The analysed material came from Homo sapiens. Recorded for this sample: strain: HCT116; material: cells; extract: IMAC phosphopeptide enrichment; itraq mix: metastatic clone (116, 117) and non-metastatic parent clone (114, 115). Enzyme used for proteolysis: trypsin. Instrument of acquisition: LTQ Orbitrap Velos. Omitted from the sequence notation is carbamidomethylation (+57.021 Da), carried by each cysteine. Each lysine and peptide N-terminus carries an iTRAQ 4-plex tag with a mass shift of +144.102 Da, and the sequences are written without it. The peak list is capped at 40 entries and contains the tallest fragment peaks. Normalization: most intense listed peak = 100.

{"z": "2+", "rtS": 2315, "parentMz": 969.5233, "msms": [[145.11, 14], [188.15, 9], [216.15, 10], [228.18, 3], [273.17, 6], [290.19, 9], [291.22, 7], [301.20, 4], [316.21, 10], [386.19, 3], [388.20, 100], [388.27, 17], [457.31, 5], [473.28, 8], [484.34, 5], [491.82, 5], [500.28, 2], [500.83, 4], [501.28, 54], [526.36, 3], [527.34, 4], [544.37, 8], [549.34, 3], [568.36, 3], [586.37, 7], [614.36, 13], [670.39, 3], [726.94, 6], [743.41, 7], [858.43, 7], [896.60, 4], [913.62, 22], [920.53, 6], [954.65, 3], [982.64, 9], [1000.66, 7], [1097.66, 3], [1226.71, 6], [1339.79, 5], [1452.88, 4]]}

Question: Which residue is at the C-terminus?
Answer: Lysine, symbol K.

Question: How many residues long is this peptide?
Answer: It has 13 residues.

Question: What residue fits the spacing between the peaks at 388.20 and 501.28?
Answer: A gap of 113.08 fits leucine or isoleucine (L/I), residue mass 113.08.

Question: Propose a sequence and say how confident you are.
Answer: AGDLLEDS[Phospho]PKRPK
Match probability: 99%

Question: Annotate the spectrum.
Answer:
- whole tag, 145.11
- a1, 188.15
- b1, 216.15
- b2, 273.17
- y1, 291.22
- b3, 388.20
- y2, 388.27
- a4, 473.28
- y6-H3PO4++, 491.82
- b4, 501.28
- y3-H2O, 526.36
- y3-NH3, 527.34
- y3, 544.37
- y7-H3PO4++, 549.34
- a5, 586.37
- b5, 614.36
- y9-H3PO4++, 670.39
- y10-H3PO4++, 726.94
- b6, 743.41
- b7, 858.43
- y5-NH3, 896.60
- y5, 913.62
- parent-H3PO4++, 920.53
- y6-H3PO4, 982.64
- y7-H3PO4, 1097.66
- y8-H3PO4, 1226.71
- y9-H3PO4, 1339.79
- y10-H3PO4, 1452.88

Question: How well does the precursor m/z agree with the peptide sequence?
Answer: The computed m/z is 969.5247; the error is therefore -1.5 ppm.